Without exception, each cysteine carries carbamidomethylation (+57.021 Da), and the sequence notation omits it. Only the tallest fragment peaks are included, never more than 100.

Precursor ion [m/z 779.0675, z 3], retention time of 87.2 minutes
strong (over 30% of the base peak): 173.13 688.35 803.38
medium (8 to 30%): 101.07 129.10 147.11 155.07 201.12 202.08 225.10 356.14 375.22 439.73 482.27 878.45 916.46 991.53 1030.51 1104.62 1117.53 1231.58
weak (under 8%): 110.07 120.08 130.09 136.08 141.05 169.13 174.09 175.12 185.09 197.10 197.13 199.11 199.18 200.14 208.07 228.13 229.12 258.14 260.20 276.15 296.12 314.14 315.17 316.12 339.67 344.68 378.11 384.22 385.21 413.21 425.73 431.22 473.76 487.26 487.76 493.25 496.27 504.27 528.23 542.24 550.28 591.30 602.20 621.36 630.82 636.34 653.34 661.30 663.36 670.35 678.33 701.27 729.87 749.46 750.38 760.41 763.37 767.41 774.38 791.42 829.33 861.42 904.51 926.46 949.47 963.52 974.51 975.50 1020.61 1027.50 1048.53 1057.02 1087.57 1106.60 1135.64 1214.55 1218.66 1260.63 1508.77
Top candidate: SLQGLHNQLLNSNLDPSEVEK
Match confidence: 99%
Modifications: none
Chemical formula: C99H163N29O36
Share of listed intensity explained: 66%
Backbone bonds with an ion: 16 of 20
Species: Homo sapiens
Measured neutral mass: 2334.181 Da
Stretches of unproven order: S1-L2, Q3-G4, L5-H6, N7-Q8
Identified fragments:
y(1) 147.11
y(2) 276.15
y(3) 375.22
y(4) 504.27
y(5) 591.30
y(6) 688.35
y(6)^2+ 344.68
y(7) 803.38
y(8) 916.46
y(9) 1030.51
y(10) 1117.53
y(11) 1231.58
y(17)^2+ 975.50
b(2) 201.12
b(6) 636.34
b(8) 878.45
b(8)^2+ 439.73
b(9) 991.53
b(9)^2+ 496.27
b(10) 1104.62
b(11) 1218.66
b(12)^2+ 653.34
y(1)-18 129.10
y(1)-17 130.09
y(2)-18 258.14
y(6)-18 670.35
y(11)-17 1214.55
b(8)-17 861.42
b(8)-17^2+ 431.22
b(9)-18^2+ 487.26
b(9)-17^2+ 487.76
a(2) 173.13
int. NS-28 174.09
int. PS 185.09
int. LN-28 200.14
int. NS 202.08
int. LN 228.13
int. LD 229.12
int. PSE-18 296.12
int. PSE 314.14
int. LNS 315.17
int. NSN 316.12
int. LDPS 413.21
int. LHNQ 493.25
int. PSEVE 542.24
imm. Q 101.07
imm. H 110.07

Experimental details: Origin (species): Homo sapiens. The sample: material: ejaculated spermatozoa. Which fragmentation method? HCD.